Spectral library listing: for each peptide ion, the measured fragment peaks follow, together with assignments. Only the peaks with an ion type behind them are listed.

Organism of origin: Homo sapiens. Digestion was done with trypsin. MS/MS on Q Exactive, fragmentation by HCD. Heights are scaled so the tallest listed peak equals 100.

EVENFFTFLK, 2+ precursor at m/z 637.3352
BEGIN PEAKS
102.06   45 a1+
120.08   94 Imm-F
129.10   30 y1-H2O+
130.09   18 y1-NH3+
147.12   38 y1+
201.13   100 a2+
211.11   29 b2-H2O+
229.12   27 b2+
244.10   16 internal-EN
260.20   23 y2+
362.21   6 internal-TFL
378.19   15 internal-FFT-H2O
396.19   9 internal-FFT
407.27   14 y3+
454.19   10 b4-H2O+
508.32   29 y4+
601.27   12 b5-H2O+
655.39   31 y5+
802.45   24 y6+
916.50   18 y7+
1028.50   14 y8-NH3+
1045.53   28 y8+
END PEAKS
Probability correct: 0.99

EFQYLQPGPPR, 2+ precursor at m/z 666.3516
BEGIN PEAKS
101.07   38 Imm-Q
102.06   14 a1+
120.08   44 Imm-F
136.08   46 Imm-Y
175.12   19 y1+
249.12   17 a2+
259.11   17 b2-H2O+
277.12   4 b2+
292.13   6 internal-QY
369.23   8 y3+
387.17   43 b3-H2O+
405.18   17 b3+
426.24   9 y4+
506.29   5 y5-NH3+
523.31   100 y5+
550.24   14 b4-H2O+
634.33   10 y6-NH3+
651.36   34 y6+
764.45   33 y7+
927.52   43 y8+
1055.57   10 y9+
END PEAKS
Probability correct: 0.99

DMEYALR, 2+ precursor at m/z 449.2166
BEGIN PEAKS
84.05   8 Imm-E-H2O
86.10   100 Imm-L/I
88.04   9 a1+
102.06   9 Imm-E
104.05   9 Imm-M
112.09   3 Imm-R-NH3
136.08   16 Imm-Y
158.09   3 y1-NH3+
175.12   25 y1+
219.08   69 a2+
229.07   3 b2-H2O+
247.07   15 b2+
288.21   8 y2+
342.22   3 y3-NH3+
359.25   16 y3+
364.16   2 internal-EYA
376.12   3 b3+
522.31   39 y4+
633.34   7 y5-H2O+
651.35   47 y5+
END PEAKS
Probability correct: 0.98